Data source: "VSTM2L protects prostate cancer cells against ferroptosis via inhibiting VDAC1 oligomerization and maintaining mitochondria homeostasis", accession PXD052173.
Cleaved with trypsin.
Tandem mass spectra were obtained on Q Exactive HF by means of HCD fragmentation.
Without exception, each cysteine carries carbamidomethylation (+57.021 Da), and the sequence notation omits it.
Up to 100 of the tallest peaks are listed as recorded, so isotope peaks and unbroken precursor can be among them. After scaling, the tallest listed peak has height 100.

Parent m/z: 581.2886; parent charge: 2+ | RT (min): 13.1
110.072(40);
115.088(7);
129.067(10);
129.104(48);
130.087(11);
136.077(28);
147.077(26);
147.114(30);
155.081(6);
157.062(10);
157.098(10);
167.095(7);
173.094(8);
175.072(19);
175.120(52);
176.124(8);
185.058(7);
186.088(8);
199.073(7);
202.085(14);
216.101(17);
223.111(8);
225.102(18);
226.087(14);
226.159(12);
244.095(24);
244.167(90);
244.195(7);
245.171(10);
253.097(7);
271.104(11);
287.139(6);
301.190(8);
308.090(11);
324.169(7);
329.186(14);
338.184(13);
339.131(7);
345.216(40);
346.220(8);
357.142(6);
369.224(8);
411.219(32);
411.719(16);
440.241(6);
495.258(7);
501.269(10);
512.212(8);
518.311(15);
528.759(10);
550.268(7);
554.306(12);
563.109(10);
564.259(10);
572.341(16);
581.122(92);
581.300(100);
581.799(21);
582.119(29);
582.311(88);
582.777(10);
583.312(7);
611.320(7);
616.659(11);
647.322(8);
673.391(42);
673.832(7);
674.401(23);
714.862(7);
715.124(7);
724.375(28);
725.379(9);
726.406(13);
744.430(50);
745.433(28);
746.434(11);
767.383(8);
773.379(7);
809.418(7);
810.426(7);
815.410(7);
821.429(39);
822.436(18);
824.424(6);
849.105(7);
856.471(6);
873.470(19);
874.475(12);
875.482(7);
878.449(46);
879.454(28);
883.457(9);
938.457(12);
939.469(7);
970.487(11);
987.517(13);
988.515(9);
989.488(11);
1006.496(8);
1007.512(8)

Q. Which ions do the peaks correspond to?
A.
- y1 +K, 147.11
- y2 +P, 244.17
- y3 +T, 345.22
- y5 +NI, 572.34
- y6 +T, 673.39
- y7 +A, 744.43
- y8 +E, 873.47
- y9 +N, 987.52
- b2 +SS, 175.07
- y1-H2O, 129.10
- y1-NH3, 130.09
- y9-NH3, 970.49
- b2-H2O, 157.06
- b3-H2O, 271.10
- a2, 147.08
- int ATN, 287.14
- int TNI, 329.19
- y2 isotope, 245.17
- y3 isotope, 346.22
- y6 isotope, 674.40
- y7 isotope, 745.43
- y7 2nd isotope, 746.43
- y8 isotope, 874.48
- y8 2nd isotope, 875.48
- y9 isotope, 988.52

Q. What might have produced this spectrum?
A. {"SSNEATNITPK": "99%"}

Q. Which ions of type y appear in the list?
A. y1, y2, y3, y5, y6, y7, y8 and y9.